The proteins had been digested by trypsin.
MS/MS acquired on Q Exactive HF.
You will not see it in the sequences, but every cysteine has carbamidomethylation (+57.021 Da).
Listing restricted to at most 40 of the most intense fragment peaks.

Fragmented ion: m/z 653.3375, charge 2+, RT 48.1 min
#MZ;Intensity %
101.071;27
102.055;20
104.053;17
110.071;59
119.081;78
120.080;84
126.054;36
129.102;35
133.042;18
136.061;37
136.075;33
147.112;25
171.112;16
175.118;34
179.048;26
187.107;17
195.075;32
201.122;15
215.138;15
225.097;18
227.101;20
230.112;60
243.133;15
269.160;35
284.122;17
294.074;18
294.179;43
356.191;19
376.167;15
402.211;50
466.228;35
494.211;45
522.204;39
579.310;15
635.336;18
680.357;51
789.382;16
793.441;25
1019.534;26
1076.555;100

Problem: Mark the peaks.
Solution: 101.071 -> imm(Q); 102.055 -> imm(E); 120.080 -> imm(F); 129.102 -> y1-H2O; 147.112 -> y1; 230.112 -> b2; 284.122 -> GPE internal; 294.179 -> y2; 466.228 -> y4; 579.310 -> y5; 680.357 -> y6; 793.441 -> y7; 1019.534 -> y9; 1076.555 -> y10

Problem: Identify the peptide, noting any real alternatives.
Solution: TQGPEITIGDFK (confident, 99%)